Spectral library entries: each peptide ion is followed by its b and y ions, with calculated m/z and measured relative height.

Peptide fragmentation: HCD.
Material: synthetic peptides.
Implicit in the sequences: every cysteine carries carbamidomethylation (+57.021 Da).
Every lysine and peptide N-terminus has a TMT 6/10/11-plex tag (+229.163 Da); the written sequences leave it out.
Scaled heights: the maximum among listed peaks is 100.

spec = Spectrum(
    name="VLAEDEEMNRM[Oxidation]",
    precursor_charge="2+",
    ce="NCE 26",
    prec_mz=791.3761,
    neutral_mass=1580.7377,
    msms={757.429: (100, "b(5)"), 708.853: (81, "b(10)++"), 329.239: (67, "b(1)"), 825.323: (61, "y(6)"), 1015.515: (42, "b(7)"), 1253.514: (42, "y(10)"), 442.323: (39, "b(2)"), 886.472: (33, "b(6)"), 1140.430: (27, "y(9)"), 642.402: (25, "b(4)"), 513.360: (21, "b(3)"), 940.350: (19, "y(7)"), 1146.555: (17, "b(8)"), 696.280: (16, "y(5)"), 1069.392: (14, "y(8)"), 567.238: (13, "y(4)"), 1260.598: (13, "b(9)"), 166.053: (9, "y(1)")}
)

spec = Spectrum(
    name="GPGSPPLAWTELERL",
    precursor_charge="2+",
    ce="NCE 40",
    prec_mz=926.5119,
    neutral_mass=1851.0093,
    msms={528.298: (100, "b(4)"), 287.192: (80, "b(1)"), 288.203: (42, "y(2)"), 441.266: (41, "b(3)"), 906.525: (39, "b(8)"), 530.330: (27, "y(4)"), 417.246: (25, "y(3)"), 835.488: (24, "b(7)"), 1324.726: (24, "y(11)"), 1017.536: (12, "y(8)"), 1227.673: (12, "y(10)"), 760.420: (10, "y(6)"), 946.499: (9, "y(7)"), 384.244: (7, "b(2)"), 1565.832: (6, "y(14)"), 625.351: (5, "b(5)"), 659.372: (5, "y(5)"), 1092.604: (4, "b(9)"), 1130.620: (4, "y(9)"), 1193.652: (4, "b(10)"), 662.867: (3, "y(11)++"), 1322.694: (3, "b(11)"), 1564.821: (3, "b(13)"), 860.965: (2, "b(14)++"), 1411.758: (2, "y(12)"), 1468.779: (2, "y(13)")}
)

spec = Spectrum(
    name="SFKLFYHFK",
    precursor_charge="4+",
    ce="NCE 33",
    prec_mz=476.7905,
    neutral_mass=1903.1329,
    msms={541.344: (100, "b(5)++"), 622.876: (95, "b(6)++"), 523.344: (92, "y(2)"), 467.810: (49, "b(4)++"), 376.276: (46, "y(1)"), 330.705: (24, "y(3)++"), 411.268: (18, "b(3)++"), 660.403: (14, "y(3)"), 461.273: (12, "b(7)+++"), 691.405: (7, "b(7)++"), 262.176: (2, "y(2)++"), 412.237: (2, "y(4)++"), 510.295: (2, "b(8)+++"), 823.466: (2, "y(4)"), 317.202: (1, "b(1)")}
)

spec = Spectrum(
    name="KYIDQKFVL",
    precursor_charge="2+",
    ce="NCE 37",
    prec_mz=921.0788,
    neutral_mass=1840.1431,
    msms={978.582: (100, "y(6)"), 805.997: (69, "b(7)++"), 732.463: (65, "b(6)++"), 863.555: (57, "y(5)"), 587.428: (47, "b(1)"), 855.531: (42, "b(8)++"), 735.497: (23, "y(4)"), 750.491: (20, "b(2)"), 1254.729: (18, "y(8)"), 1106.661: (13, "b(5)"), 489.805: (11, "b(4)++"), 1091.666: (8, "y(7)"), 231.170: (6, "y(2)")}
)

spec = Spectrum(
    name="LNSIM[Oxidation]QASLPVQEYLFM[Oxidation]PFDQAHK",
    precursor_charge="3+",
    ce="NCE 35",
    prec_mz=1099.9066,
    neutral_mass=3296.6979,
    msms={1071.578: (100, "y(7)"), 1203.661: (70, "b(9)"), 513.335: (55, "y(2)"), 657.413: (48, "b(4)"), 376.276: (45, "y(1)"), 712.430: (29, "y(4)"), 584.372: (28, "y(3)"), 536.293: (27, "y(7)++"), 804.449: (24, "b(5)"), 1003.544: (24, "b(7)"), 827.457: (19, "y(5)"), 544.329: (16, "b(3)"), 343.254: (12, "b(1)"), 932.507: (12, "b(6)"), 1218.614: (10, "y(8)"), 457.297: (9, "b(2)"), 974.526: (8, "y(6)"), 1365.682: (8, "y(9)"), 1399.782: (8, "b(11)"), 414.232: (4, "y(5)++"), 609.811: (4, "y(8)++"), 1478.766: (4, "y(10)"), 257.171: (3, "y(2)++"), 487.766: (3, "y(6)++"), 683.345: (3, "y(9)++"), 1104.572: (3, "y(16)++"), 1300.713: (3, "b(10)"), 1527.840: (3, "b(12)"), 1641.830: (2, "y(11)"), 1819.946: (2, "b(14)"), 356.719: (1, "y(4)++"), 1656.883: (1, "b(13)")}
)

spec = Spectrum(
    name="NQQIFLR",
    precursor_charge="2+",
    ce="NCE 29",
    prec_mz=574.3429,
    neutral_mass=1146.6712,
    msms={860.483: (100, "b(5)"), 175.119: (98, "y(1)"), 713.414: (87, "b(4)"), 973.567: (59, "b(6)"), 600.330: (58, "b(3)"), 804.473: (26, "y(6)"), 344.213: (22, "b(1)"), 472.272: (11, "b(2)"), 676.414: (9, "y(5)"), 288.203: (7, "y(2)")}
)

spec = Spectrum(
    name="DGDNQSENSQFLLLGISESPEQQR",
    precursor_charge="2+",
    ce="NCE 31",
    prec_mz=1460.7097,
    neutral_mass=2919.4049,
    msms={1130.544: (100, "y(10)"), 960.438: (72, "y(8)"), 517.246: (59, "b(3)"), 1243.628: (59, "y(11)"), 744.363: (48, "y(6)"), 1356.712: (45, "y(12)"), 1564.708: (37, "b(12)"), 1677.792: (33, "b(13)"), 657.331: (30, "y(5)"), 975.422: (27, "b(7)"), 345.197: (26, "b(1)"), 1304.555: (25, "b(10)"), 1469.796: (24, "y(13)"), 1089.465: (23, "b(8)"), 1790.876: (23, "b(14)"), 759.347: (19, "b(5)"), 1616.864: (19, "y(14)"), 431.236: (16, "y(3)"), 1073.522: (15, "y(9)"), 1176.497: (14, "b(9)"), 873.406: (13, "y(7)"), 631.289: (11, "b(4)"), 846.379: (11, "b(6)"), 175.119: (10, "y(1)"), 1960.981: (10, "b(16)"), 1831.955: (8, "y(16)"), 1847.897: (7, "b(15)"), 1744.923: (5, "y(15)"), 1945.998: (5, "y(17)"), 303.178: (4, "y(2)"), 402.219: (2, "b(2)"), 560.279: (1, "y(4)")}
)

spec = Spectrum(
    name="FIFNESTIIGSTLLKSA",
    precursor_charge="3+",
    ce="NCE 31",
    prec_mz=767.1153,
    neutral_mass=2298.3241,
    msms={647.429: (100, "y(4)"), 1181.640: (87, "b(8)"), 1068.556: (82, "b(7)"), 534.345: (73, "y(3)"), 1005.614: (72, "y(8)"), 760.513: (38, "y(5)"), 1118.698: (33, "y(9)"), 948.593: (29, "y(7)"), 880.477: (28, "b(5)"), 637.391: (27, "b(3)"), 751.434: (23, "b(4)"), 490.323: (18, "b(2)"), 967.509: (18, "b(6)"), 1294.724: (15, "b(9)"), 861.561: (13, "y(6)")}
)